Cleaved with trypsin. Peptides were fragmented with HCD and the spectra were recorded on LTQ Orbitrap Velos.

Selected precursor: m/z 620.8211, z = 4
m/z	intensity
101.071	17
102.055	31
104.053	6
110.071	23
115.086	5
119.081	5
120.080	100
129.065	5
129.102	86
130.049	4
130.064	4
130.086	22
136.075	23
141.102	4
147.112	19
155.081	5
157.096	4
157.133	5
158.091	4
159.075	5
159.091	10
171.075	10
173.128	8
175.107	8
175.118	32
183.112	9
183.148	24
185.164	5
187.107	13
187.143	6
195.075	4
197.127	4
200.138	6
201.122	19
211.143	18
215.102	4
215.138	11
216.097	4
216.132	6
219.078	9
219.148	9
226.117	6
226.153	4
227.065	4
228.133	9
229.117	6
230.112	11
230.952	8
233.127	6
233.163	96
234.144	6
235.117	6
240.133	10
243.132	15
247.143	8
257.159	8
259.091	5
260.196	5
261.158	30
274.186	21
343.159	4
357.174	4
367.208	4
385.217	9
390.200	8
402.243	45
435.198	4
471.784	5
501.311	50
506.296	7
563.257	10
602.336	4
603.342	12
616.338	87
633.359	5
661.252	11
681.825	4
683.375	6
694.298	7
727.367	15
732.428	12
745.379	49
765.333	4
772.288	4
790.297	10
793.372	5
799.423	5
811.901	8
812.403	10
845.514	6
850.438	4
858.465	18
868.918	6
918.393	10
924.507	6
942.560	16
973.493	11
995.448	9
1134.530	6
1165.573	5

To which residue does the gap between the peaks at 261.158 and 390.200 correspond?
Gap 129.042: glutamate (E), residue mass 129.043.

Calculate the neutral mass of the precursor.
Evaluating 4 × (m/z − 1.00728) gives 2479.255 Da.

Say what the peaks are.
y1 +R 175.118, y2 +V 274.186, y3 +Q 402.243, y4 +V 501.311, y5 +D 616.338, y6 +E 745.379, y7 +L 858.465, y8 +D 973.493, b2 +FI 261.158, b3 +E 390.200, b9 1165.573, b13++ 811.901, y1-NH3 158.091, y2-NH3 257.159, y3-NH3 385.217, y6-H2O 727.367, a2 233.163, DV-CO internal 187.107, VQ-CO internal 200.138, LD-CO internal 201.122, DV internal 215.102, IE-CO internal 215.138, VQ internal 228.133, LD internal 229.117, TQ internal 230.112, IE internal 243.132, EE internal 259.091, DVQ internal 343.159, QLD internal 357.174, imm(Q) 101.071, imm(E) 102.055, imm(F) 120.080, b13++ isotope 812.403

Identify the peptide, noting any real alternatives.
FIEENKEKFTQLDLEDVQVR
Certainty: 0.99

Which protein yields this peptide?
Structural maintenance of chromosomes protein 4 (SMC4, Q9NTJ3), residues 382 to 401.